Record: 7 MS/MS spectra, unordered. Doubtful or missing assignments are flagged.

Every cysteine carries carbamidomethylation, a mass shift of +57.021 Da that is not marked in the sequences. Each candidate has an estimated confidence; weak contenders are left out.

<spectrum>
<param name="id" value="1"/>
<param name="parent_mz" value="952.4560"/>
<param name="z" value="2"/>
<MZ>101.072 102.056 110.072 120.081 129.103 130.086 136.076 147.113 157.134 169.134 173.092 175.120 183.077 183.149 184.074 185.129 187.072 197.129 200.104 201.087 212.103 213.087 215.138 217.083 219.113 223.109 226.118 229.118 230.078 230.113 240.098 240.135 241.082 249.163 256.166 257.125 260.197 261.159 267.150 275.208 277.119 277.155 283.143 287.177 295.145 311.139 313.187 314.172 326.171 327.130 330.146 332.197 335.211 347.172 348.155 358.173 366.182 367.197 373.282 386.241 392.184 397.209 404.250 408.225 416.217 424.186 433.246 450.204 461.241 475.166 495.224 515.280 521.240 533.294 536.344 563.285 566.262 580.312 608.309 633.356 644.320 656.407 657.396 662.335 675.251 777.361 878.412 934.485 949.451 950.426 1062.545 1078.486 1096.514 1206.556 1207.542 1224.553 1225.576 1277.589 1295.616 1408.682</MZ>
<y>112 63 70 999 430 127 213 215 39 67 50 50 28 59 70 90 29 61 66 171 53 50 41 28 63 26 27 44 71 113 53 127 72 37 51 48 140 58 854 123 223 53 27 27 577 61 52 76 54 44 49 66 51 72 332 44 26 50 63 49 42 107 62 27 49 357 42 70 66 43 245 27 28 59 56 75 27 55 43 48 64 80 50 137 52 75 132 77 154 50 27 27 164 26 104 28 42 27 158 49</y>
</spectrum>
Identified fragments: 101.07 Q immonium, 102.06 E immonium, 120.08 F immonium, 129.10 y1-H2O, 130.09 y1-NH3, 147.11 y1, 157.13 internal-AL-CO, 173.09 internal-AT, 183.08 internal-EA-H2O, 185.13 internal-AL, 200.10 internal-AQ, 201.09 internal-EA, 217.08 internal-TD, 219.11 internal-FA, 256.17 internal-ALA, 267.15 a2, 275.21 y2, 277.12 internal-FE, 295.15 b2, 313.19 internal-LAQ, 314.17 internal-EAL, 330.15 internal-FEA-H2O, 347.17 internal-AQF, 348.16 internal-FEA, 386.24 y3-H2O, 404.25 y3, 424.19 b3, 461.24 internal-FEAL, 475.17 internal-TDEE, 495.22 b4, 515.28 y4-H2O, 533.29 y4, 580.31 a5, 608.31 b5, 644.32 y5-H2O, 662.34 y5, 777.36 y6, 878.41 y7, 949.45 y8, 1096.51 y9, 1206.56 y10-H2O, 1207.54 y10-NH3, 1277.59 y11-H2O, 1295.62 y11, 1408.68 y12
Candidates:
1. FFEALAQFATDEEEKK selected as M+1, probability 0.99
Mods: none
Formula: C87H127N19O29
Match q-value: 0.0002
Source protein: assimilatory sulfite reductase (NADPH) (cys-2, Q7RZE3)
Neutral mass: 1902.897 Da (M+1 peak)

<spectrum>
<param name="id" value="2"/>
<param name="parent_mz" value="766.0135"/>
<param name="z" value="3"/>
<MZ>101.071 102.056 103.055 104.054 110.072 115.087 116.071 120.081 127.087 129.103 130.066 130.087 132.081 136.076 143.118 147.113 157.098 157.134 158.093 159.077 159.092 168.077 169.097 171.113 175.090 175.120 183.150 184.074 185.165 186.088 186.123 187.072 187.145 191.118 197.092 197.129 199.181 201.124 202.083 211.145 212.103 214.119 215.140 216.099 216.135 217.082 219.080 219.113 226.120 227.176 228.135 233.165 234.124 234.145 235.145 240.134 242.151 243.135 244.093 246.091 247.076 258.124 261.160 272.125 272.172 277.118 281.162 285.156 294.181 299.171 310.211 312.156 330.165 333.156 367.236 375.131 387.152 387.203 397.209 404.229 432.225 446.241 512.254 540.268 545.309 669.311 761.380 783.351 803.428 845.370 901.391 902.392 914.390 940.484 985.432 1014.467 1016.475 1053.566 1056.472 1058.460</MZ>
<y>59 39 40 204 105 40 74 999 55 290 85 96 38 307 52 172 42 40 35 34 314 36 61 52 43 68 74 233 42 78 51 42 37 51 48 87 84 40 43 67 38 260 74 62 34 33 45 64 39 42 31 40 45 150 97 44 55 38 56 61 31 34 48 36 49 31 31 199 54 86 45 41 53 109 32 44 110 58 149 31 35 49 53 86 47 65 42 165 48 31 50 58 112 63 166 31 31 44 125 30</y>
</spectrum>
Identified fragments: 102.06 E immonium, 104.05 M immonium, 120.08 F immonium, 129.10 y1-H2O, 130.09 y1-NH3, 136.08 Y immonium, 147.11 y1, 158.09 internal-NA-CO, 184.07 internal-SN-H2O, 186.09 internal-NA, 186.12 a2, 187.15 internal-LT-CO, 191.12 internal-AF-CO, 197.09 b2-NH3, 197.13 internal-LT-H2O, 202.08 internal-SN, 214.12 b2, 215.14 internal-LT, 216.10 internal-NE-CO, 216.14 y2-H2O, 217.08 internal-TD, 219.08 internal-MS, 219.11 internal-AF, 233.17 internal-FL-CO, 234.15 y2, 244.09 internal-NE, 246.09 internal-MN, 247.08 internal-DM, 261.16 internal-FL, 285.16 b3, 312.16 internal-LTD-H2O, 330.17 internal-LTD, 333.16 internal-NAF, 375.13 internal-MNE, 387.15 internal-NEE(+14.02), 397.21 y3, 404.23 a4, 432.23 b4, 446.24 internal-NAFL, 540.27 y4, 545.31 b5, 669.31 y5, 761.38 b7, 783.35 y6, 914.39 y7, 985.43 y8, 1056.47 y9
Candidates:
1. VNAFLTDMSNFAAMNEE(+14.02)YSK, probability 0.85
2. another sequence or form, probability 0.15
Mods: methylation on E17
Formula: C100H150N24O34S2
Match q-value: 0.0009
Source protein: HMF1 (NCU09331, Q7SD54)
Neutral mass: 2295.019 Da

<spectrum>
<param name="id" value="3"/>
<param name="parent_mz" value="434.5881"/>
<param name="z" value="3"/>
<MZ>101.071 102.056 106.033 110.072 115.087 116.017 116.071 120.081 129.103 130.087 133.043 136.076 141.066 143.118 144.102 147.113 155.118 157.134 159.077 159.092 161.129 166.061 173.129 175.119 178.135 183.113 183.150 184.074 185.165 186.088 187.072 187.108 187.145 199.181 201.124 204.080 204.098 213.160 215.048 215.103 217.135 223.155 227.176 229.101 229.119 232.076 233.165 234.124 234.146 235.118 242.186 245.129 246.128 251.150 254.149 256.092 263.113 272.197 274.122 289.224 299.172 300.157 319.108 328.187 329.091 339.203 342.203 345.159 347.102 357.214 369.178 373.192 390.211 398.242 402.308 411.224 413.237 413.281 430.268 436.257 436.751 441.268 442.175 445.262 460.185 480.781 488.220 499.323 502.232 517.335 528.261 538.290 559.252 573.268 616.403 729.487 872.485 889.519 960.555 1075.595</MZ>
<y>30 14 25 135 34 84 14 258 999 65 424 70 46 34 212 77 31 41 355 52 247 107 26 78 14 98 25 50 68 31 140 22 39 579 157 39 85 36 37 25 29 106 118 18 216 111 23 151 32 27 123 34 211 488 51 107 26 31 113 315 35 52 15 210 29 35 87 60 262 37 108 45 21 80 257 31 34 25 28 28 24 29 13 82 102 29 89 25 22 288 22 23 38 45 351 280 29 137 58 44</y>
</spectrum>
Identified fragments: 129.10 y1-H2O, 130.09 y1-NH3, 133.04 C(cam) immonium, 147.11 y1, 199.18 a2, 227.18 b2, 272.20 y2-NH3, 289.22 y2, 300.16 internal-LDA, 328.19 internal-LVD, 342.20 b3, 345.16 internal-ACL, 347.10 internal-DAC, 373.19 internal-CLV, 402.31 y3, 413.24 b4, 436.26 y7-H2O²⁺, 436.75 y7-NH3²⁺, 441.27 internal-LVDL, 445.26 y7²⁺, 460.19 internal-LDAC, 480.78 y8²⁺, 488.22 internal-CLVD, 499.32 y4-H2O, 517.34 y4, 538.29 y9²⁺, 573.27 b5, 616.40 y5, 729.49 y6, 872.49 y7-NH3, 889.52 y7, 960.56 y8
Candidates:
1. LLDACLVDLK(+14.02)K, probability 0.85
2. another sequence or form, probability 0.15
Mods: methylation on K10
Formula: C58H104N14O17S
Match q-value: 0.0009
Source protein: Malate dehydrogenase (tca-15, Q7S1D6)
Neutral mass: 1300.742 Da

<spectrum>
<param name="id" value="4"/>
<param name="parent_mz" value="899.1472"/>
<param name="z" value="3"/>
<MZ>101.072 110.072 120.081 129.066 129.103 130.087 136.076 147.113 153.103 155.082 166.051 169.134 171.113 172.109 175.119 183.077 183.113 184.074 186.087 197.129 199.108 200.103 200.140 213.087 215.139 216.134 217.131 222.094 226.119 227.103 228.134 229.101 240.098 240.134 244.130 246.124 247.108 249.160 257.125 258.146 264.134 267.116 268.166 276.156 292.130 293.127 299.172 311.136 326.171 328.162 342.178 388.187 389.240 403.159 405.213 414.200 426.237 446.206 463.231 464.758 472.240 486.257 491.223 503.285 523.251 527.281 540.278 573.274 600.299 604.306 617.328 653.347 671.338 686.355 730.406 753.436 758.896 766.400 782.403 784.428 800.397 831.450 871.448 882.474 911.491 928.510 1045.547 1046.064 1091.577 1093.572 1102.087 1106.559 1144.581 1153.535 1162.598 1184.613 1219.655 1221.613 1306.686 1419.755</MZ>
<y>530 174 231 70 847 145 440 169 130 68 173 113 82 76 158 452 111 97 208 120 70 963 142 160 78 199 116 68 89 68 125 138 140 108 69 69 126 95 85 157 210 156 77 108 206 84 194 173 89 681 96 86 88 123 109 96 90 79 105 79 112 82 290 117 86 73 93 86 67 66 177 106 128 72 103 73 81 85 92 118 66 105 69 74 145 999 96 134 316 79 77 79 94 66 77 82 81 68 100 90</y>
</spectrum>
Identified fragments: 101.07 Q immonium, 129.10 y1-H2O, 130.09 y1-NH3, 136.08 Y immonium, 147.11 y1, 171.11 internal-IG, 172.11 a2, 183.08 b2-NH3, 186.09 internal-GQ, 197.13 internal-TL-H2O, 199.11 internal-PT, 200.10 b2, 200.14 internal-LN-CO, 215.14 internal-TL, 216.13 internal-SK, 228.13 internal-LN, 244.13 internal-DK, 257.13 internal-QQ, 258.15 y2-H2O, 264.13 internal-QY-CO, 276.16 y2, 292.13 internal-QY, 299.17 internal-IGQ, 311.14 b3-NH3, 328.16 b3, 342.18 internal-LNN, 389.24 y3, 405.21 internal-QYI, 414.20 internal-GQLD, 426.24 internal-PTLN, 463.23 a4, 464.76 y8²⁺, 486.26 y4-NH3, 491.22 b4, 503.29 y4, 540.28 internal-PTLNN, 600.30 y5-NH3, 604.31 b5, 617.33 y5, 730.41 y6, 766.40 y13-NH3²⁺, 831.45 y7, 911.49 y8-NH3, 928.51 y8, 1045.55 y18²⁺, 1091.58 y9, 1093.57 y19-NH3²⁺, 1102.09 y19²⁺, 1144.58 b20-NH3²⁺, 1219.66 y10, 1306.69 y11
Candidates:
1. AQQYIGQLDKELSKYPTLNNLEK selected as M+2, probability 0.98
Mods: none
Formula: C120H193N31O39
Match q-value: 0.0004
Source protein: Protein yop-1 (yop-1, Q871R7)
Neutral mass: 2694.420 Da (M+2 peak)

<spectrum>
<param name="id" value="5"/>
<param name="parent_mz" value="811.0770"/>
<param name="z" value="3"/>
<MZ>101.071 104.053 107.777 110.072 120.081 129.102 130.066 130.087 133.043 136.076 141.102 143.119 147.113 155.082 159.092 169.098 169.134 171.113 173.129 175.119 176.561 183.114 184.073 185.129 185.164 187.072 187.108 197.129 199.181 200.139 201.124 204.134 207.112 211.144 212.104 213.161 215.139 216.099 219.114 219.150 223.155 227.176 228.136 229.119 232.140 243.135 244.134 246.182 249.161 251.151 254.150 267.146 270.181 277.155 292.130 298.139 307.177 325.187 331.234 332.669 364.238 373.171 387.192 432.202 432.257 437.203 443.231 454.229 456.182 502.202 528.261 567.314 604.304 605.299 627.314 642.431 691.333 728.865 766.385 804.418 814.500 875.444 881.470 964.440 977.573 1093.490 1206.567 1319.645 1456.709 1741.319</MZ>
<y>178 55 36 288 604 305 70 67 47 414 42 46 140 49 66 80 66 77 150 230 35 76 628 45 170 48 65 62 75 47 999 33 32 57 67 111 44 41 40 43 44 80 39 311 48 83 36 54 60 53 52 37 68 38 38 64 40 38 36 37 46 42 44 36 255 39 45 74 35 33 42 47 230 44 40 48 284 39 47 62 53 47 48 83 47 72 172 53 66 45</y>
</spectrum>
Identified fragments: 104.05 M immonium, 110.07 H immonium, 133.04 C(cam) immonium, 175.12 y1, 201.12 a2, 229.12 b2, 232.14 y2, 298.14 b3-H2O, 373.17 internal-SDAV, 432.26 y4, 604.30 y6, 691.33 y7, 728.87 y13²⁺, 804.42 y8, 964.44 y9, 1093.49 y10, 1206.57 y11, 1319.65 y12, 1456.71 y13
Candidates:
1. DLSDAVM(+15.99)LIHLLECLSGDSLGR selected as M+1, probability 0.99
Mods: oxidation on M7
Formula: C102H172N28O36S2
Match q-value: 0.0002
Source protein: Alpha-actinin (NCU06429, Q7RYY6)
Neutral mass: 2430.209 Da (M+1 peak)

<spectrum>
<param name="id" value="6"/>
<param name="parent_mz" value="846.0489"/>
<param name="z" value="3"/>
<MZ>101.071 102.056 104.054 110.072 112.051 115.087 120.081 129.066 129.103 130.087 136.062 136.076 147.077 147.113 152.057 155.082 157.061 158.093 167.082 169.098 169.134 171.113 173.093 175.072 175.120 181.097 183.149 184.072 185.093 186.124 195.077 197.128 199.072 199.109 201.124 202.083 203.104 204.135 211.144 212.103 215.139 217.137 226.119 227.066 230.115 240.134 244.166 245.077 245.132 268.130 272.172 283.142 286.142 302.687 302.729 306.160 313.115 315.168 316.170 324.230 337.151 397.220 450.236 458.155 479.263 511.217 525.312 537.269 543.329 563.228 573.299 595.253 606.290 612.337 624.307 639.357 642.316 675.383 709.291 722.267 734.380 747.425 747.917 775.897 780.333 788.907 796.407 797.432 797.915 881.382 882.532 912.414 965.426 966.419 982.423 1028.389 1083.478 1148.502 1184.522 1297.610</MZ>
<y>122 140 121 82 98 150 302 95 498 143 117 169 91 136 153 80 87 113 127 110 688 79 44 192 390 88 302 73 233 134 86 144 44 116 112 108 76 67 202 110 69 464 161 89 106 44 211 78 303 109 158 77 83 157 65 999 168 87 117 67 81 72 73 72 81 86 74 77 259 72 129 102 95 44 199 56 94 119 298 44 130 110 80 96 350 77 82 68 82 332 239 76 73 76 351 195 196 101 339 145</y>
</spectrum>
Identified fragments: 104.05 M immonium, 147.08 a2, 157.06 b2-H2O, 158.09 y1-NH3, 175.07 b2, 175.12 y1, 306.16 y2, 324.23 internal-PLL, 595.25 y5, 642.32 b7-H3PO4, 709.29 y6, 780.33 y7, 881.38 y8, 982.42 y9, 1028.39 b10, 1083.48 y10, 1184.52 y11, 1297.61 y12
Candidates:
1. SSSS(+79.97)PTISSNPLLTTTTANSSDMR selected as M+1, probability 0.60
2. SSS(+79.97)SPTISSNPLLTTTTANSSDMR selected as M+1, probability 0.15
3. SSSSPT(+79.97)ISSNPLLTTTTANSSDMR selected as M+1, probability 0.10
4. SSSSPTIS(+79.97)SNPLLTTTTANSSDMR selected as M+1, probability 0.05
Localization is not certain.
Source protein: RING-type domain-containing protein (NCU06437, Q7RYY0)
Neutral mass: 2535.125 Da (M+1 peak)

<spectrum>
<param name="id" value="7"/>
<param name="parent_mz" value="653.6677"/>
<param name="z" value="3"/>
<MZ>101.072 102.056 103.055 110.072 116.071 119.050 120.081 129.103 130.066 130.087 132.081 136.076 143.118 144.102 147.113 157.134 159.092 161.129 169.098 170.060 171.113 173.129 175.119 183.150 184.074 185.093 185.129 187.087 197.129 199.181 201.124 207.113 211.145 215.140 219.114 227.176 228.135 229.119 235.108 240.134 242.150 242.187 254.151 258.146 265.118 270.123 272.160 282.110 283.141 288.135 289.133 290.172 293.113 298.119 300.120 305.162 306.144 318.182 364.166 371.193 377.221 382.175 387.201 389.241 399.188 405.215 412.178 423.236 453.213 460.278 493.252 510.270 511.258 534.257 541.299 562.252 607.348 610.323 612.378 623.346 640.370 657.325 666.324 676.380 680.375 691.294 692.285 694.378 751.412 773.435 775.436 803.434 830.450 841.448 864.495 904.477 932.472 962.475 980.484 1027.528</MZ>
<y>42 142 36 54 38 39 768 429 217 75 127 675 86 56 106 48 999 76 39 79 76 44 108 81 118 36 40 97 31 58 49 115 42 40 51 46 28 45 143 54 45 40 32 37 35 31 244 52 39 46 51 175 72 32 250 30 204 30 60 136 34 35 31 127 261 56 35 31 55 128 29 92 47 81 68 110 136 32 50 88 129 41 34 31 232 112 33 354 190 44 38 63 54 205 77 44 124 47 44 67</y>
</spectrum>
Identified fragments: 102.06 E immonium, 120.08 F immonium, 129.10 y1-H2O, 130.09 y1-NH3, 136.08 Y immonium, 143.12 internal-AV-CO, 147.11 y1, 159.09 W immonium, 171.11 internal-AV, 183.15 internal-LP-CO, 185.09 internal-PS, 207.11 internal-FS-CO, 211.15 internal-LP, 219.11 internal-FA, 235.11 internal-FS, 242.19 b2, 265.12 internal-YE-CO, 272.16 y2-H2O, 282.11 internal-PSD-H2O, 288.14 internal-SFA-H2O, 290.17 y2, 293.11 internal-YE, 300.12 internal-PSD, 306.14 internal-SFA, 318.18 internal-FAV, 364.17 internal-FSF-H2O, 382.18 internal-FSF, 389.24 y3, 399.19 internal-PSDV, 405.22 internal-SFAV, 453.21 internal-FSFA, 460.28 y4, 541.30 b5, 562.25 internal-PSDVY, 607.35 y5, 612.38 a6, 623.35 b6-NH3, 640.37 b6, 691.29 internal-PSDVYE, 694.38 y6, 775.44 a7, 803.43 b7, 841.45 y7, 904.48 a8, 932.47 b8, 1027.53 y8
Candidates:
1. KLPSDVYEWFSFAVE(+14.02)K, probability 0.85
2. another sequence or form, probability 0.15
Mods: methylation on E15
Formula: C95H135N19O26
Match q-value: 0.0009
Source protein: 5-methyltetrahydropteroyltriglutamate--homocysteine S-methyltransferase (met-8, Q1K5P6)
Neutral mass: 1957.981 Da

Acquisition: The sample derives from Neurospora crassa. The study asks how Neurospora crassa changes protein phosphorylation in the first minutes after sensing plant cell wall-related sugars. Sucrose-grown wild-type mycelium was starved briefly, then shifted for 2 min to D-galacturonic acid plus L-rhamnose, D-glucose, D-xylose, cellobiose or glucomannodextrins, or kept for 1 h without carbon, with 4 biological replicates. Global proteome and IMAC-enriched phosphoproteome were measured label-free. Enzymatic digestion was performed using trypsin. Instrument: Q Exactive.